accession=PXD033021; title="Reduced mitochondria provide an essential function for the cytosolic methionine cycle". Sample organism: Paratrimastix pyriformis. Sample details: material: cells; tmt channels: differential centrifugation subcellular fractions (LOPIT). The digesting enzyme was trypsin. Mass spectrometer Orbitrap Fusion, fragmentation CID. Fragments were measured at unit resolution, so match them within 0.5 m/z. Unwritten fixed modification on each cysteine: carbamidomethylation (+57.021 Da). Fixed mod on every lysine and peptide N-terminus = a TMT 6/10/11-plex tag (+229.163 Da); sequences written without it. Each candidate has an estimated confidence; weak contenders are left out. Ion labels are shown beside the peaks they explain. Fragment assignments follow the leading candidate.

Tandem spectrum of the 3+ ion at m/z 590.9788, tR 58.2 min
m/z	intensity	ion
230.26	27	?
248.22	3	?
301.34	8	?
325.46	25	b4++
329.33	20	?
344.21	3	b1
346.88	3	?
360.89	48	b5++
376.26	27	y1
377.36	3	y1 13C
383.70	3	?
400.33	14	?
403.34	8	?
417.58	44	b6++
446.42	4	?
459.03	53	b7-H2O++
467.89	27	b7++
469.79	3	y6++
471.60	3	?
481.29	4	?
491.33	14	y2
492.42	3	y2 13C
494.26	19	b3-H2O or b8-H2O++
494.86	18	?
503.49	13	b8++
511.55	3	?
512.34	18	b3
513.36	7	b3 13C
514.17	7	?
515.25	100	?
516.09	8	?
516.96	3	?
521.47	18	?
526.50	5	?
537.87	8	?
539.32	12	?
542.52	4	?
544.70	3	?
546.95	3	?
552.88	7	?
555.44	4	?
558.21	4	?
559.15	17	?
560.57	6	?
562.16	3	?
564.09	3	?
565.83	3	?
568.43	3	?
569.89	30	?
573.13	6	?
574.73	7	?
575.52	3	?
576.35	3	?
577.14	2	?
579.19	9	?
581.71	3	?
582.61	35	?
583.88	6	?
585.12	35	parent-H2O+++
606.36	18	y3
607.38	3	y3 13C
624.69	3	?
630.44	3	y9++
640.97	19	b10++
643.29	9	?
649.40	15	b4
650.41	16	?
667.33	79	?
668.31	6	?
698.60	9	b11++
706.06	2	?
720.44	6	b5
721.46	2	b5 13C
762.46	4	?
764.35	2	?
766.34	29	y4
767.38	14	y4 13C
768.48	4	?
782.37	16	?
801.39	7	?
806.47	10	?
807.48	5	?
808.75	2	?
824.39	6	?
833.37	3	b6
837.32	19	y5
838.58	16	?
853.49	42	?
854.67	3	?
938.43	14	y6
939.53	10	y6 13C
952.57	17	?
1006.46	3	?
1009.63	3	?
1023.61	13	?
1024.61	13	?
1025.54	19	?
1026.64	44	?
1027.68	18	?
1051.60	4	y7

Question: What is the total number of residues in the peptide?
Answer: Residue count: 12.

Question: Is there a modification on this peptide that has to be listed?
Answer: No, none to report.

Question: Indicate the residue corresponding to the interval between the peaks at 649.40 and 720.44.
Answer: A gap of 71.04 fits alanine (A), residue mass 71.04.

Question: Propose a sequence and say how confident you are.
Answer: {"NPAHALTACDDK": 0.99}

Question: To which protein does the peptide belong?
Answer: 77 kDa echinoderm microtubule-associated protein (PAPYR_3190, A0ABQ8UN04), residues 404 to 415.

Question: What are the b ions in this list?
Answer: b1, b3, b4, b5, b6, b7, b8, b10 and b11.

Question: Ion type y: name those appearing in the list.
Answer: y1, y2, y3, y4, y5, y6, y7 and y9.

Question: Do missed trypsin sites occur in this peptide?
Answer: It has none.